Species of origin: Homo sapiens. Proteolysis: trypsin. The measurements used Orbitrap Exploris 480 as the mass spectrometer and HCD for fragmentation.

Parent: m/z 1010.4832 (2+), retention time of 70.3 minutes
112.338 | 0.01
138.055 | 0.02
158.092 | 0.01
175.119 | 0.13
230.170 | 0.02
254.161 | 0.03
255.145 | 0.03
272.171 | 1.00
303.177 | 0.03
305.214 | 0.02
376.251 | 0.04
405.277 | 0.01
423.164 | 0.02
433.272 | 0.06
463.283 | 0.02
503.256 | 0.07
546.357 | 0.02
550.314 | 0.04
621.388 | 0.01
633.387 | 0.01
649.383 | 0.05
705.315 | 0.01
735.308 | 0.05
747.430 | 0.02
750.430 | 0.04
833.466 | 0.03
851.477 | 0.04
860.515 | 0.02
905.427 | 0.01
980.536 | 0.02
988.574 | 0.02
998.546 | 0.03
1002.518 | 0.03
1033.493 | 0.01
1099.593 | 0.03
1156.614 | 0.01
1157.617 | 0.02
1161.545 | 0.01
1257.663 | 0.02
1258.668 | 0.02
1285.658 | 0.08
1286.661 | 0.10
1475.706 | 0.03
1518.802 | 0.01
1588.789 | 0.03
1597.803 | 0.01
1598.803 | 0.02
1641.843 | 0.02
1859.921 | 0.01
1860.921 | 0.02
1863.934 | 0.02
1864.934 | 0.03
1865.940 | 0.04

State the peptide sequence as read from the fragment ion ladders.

With a charge of 2+, the precursor at m/z 1010.4832 amounts to 2018.952 Da as a neutral molecule.

Here is the y series, read from the C-terminus and starting from water plus a proton (19.018):
y1 175.119: +156.101 = R
y2 272.171: +97.052 = P
y3 423.164: +150.993 = C(+47.98)
y ion 735.308: +312.144 = residues left unassigned
End of the y ladder to MH+: 1284.65 = residues left unassigned

b series, N-terminal residue first, counted from a proton (1.007):
b1 376.251: +375.244 = A with the terminal +304.21
b2 463.283: +87.032 = S
b3 550.314: +87.031 = S
b4 649.383: +99.069 = V
b5 750.430: +101.047 = T
b6 851.477: +101.047 = T
b7 998.546: +147.069 = F
b8 1099.593: +101.047 = T
b9 1156.614: +57.021 = G
b10 1285.658: +129.044 = E
b ion 1597.803: +312.145 = residues left unassigned
Last b -> MH+ - H2O (whole peptide): 404.15 = residues left unassigned

These singly charged ions give only part of the sequence: [+304.2071]-ASSVTTFTGE(312.145 Da)C[+47.9847]PR.

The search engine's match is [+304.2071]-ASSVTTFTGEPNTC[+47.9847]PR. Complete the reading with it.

312.145: PNT, 312.143 by calculation
Whole peptide: calculated 2018.954 Da, measured 2018.952.

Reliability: strong, 90%
Peak annotations: 158.092 [y1-NH3+], 175.119 [y1+], 254.161 [y2-H2O+], 255.145 [y2-NH3+], 272.171 [y2+], 305.214 [intact tag], 376.251 [b1+], 423.164 [y3+], 463.283 [b2+], 550.314 [b3+], 621.388 [a4+], 649.383 [b4+], 735.308 [y6+], 750.430 [b5+], 833.466 [b6-H2O+], 851.477 [b6+], 980.536 [b7-H2O+], 998.546 [b7+], 1099.593 [b8+], 1156.614 [b9+], 1157.617 [b9+ iso1], 1257.663 [a10+], 1258.668 [a10+ iso1], 1285.658 [b10+], 1286.661 [b10+ iso1], 1597.803 [b13+]